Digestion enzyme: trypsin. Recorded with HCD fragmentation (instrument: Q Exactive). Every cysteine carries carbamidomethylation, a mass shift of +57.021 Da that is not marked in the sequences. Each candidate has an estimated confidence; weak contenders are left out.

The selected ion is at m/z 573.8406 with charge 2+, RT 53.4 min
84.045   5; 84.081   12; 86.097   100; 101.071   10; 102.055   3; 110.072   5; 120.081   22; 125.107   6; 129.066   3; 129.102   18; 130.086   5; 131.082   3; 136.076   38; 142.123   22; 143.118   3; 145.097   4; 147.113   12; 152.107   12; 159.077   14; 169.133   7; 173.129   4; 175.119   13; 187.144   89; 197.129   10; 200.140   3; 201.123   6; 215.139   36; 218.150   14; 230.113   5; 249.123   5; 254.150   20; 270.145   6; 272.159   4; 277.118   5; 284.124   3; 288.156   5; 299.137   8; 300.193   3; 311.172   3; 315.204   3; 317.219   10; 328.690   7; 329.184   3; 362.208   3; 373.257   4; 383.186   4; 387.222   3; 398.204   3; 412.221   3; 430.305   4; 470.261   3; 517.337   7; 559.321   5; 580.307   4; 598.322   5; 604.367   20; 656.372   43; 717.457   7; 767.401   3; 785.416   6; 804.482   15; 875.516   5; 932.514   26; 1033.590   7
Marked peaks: 84.081: imm(K-NH3), 86.097: imm(L/I), 101.071: int. GA-CO, 129.066: int. GA, 129.102: y1-H2O, 130.086: y1-NH3, 131.082: int. TG-CO, 147.113: y1, 159.077: int. TG, 187.144: a2, 197.129: b2-H2O, 200.140: y2-H2O, 201.123: y2-NH3, 215.139: b2, 218.150: y2, 230.113: int. TGA, 254.150: b3-H2O, 270.145: int. SLS-H2O, 272.159: b3, 288.156: int. SLS, 300.193: y3-NH3, 317.219: y3, 329.184: int. GASL, 387.222: int. SSLV, 412.221: b5-H2O, 430.305: y4, 517.337: y5, 604.367: y6, 717.457: y7, 804.482: y8, 875.516: y9, 1033.590: y11
First choice: LTGASLSSLVAK [99%]
Modified residues: none; Formula: C50H91N13O17; Share of listed intensity explained: 62%; Cleavages seen: 11 of 11; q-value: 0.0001; Order taken from the database: none